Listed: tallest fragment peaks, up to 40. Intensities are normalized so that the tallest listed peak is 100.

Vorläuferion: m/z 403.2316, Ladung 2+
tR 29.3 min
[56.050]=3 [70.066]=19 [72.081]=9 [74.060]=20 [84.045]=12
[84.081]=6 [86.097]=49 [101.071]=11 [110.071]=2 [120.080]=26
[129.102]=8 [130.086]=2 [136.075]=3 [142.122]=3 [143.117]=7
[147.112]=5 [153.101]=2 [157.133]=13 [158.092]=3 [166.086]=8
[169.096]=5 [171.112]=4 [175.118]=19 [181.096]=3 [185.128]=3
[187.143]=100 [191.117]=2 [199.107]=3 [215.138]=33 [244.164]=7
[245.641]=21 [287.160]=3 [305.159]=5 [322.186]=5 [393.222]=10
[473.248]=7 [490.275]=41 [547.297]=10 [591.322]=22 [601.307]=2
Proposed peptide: TLTPAFR, 0.99
Elemental formula: C37H60N10O10
Share of listed intensity explained: 77%
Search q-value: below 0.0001
Neutral mass: 804.449 Da
Order taken from the database: T1-L2
What each peak is:
[56.050]=3 [?] [70.066]=19 [Imm-P] [72.081]=9 [?] [74.060]=20 [a1+] [84.045]=12 [?]
[84.081]=6 [?] [86.097]=49 [Imm-L/I] [101.071]=11 [?] [110.071]=2 [?] [120.080]=26 [Imm-F]
[129.102]=8 [?] [130.086]=2 [?] [136.075]=3 [?] [142.122]=3 [?] [143.117]=7 [?]
[147.112]=5 [?] [153.101]=2 [?] [157.133]=13 [?] [158.092]=3 [y1-NH3+] [166.086]=8 [?]
[169.096]=5 [internal PA] [171.112]=4 [internal TP-CO] [175.118]=19 [y1+] [181.096]=3 [internal TP-H2O] [185.128]=3 [?]
[187.143]=100 [a2+] [191.117]=2 [?] [199.107]=3 [internal TP] [215.138]=33 [b2+] [244.164]=7 [?]
[245.641]=21 [y4++] [287.160]=3 [y5-H2O++] [305.159]=5 [y2-NH3+] [322.186]=5 [y2+] [393.222]=10 [y3+]
[473.248]=7 [y4-NH3+] [490.275]=41 [y4+] [547.297]=10 [?] [591.322]=22 [y5+] [601.307]=2 [?]

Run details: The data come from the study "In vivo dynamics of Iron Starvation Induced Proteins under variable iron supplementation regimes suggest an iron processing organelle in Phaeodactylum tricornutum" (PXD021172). Sample species: Phaeodactylum tricornutum. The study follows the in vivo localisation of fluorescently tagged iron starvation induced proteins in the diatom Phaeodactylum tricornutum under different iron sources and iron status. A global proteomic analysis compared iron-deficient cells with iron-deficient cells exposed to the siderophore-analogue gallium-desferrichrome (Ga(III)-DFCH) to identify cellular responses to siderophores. Experimental condition: material: cells. For digestion, trypsin was used. Spectra were acquired on Q Exactive Plus.